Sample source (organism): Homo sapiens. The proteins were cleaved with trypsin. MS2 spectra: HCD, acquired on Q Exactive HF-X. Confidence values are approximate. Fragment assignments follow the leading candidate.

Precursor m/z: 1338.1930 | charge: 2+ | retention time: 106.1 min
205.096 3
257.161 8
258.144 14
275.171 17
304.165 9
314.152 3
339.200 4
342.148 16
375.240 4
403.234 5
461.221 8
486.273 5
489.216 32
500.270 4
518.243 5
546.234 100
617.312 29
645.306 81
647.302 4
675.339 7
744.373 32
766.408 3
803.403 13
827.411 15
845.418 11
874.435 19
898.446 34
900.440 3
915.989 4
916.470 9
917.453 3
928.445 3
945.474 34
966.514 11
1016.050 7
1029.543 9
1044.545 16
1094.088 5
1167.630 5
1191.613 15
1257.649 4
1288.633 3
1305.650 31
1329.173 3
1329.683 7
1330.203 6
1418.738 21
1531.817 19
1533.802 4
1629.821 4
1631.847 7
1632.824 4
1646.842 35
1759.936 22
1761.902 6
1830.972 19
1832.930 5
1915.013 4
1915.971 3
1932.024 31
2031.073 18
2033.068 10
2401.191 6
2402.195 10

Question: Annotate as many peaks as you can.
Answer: 546.234 = b5; 645.306 = b6; 1646.842 = y14; 898.446 = b9-H2O; 945.474 = y8; 744.373 = b7; 489.216 = b4; 1932.024 = y17; 1305.650 = y11; 617.312 = a6; 1759.936 = y15; 1418.738 = y12; 874.435 = y7; 1830.972 = y16; 1531.817 = y13; 2031.073 = y18; 275.171 = y2; 342.148 = b3; 1044.545 = y9; 827.411 = b8-H2O; 1191.613 = y10; 258.144 = y2-NH3; 803.403 = y6; 845.418 = b8; 966.514 = y17^2; 2402.195 = b22 iso1; 916.470 = b9; 304.165 = int VFG; 1029.543 = b10; 257.161 = y2-H2O; 461.221 = a4; 1016.050 = y18^2; 675.339 = y5; 1631.847 = b15; 1329.683 = precursor-NH3^2; 2401.191 = b22; 518.243 = a5; 1167.630 = y21^2; 1094.088 = y20^2; 403.234 = int VFGV; 1629.821 = y14-NH3; 915.989 = y16^2; 1915.013 = y17-NH3; 1257.649 = b12; 1288.633 = y11-NH3; 314.152 = a3; 766.408 = y13^2; 1329.173 = precursor-H2O^2; 205.096 = int FG; 928.445 = y8-NH3

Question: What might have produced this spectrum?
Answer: [Gln->pyro-Glu]-QMVFGVVTAIDLLNFVAAQERDQK, probability 99%

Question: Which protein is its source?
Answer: Cystathionine beta-synthase (CBS, P35520), residues 528 to 551.

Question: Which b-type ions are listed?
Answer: b3, b4, b5, b6, b7, b8, b9, b10, b12, b15 and b22.

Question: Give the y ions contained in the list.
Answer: y2, y5, y6, y7, y8, y9, y10, y11, y12, y13, y14, y15, y16, y17, y18, y20 and y21.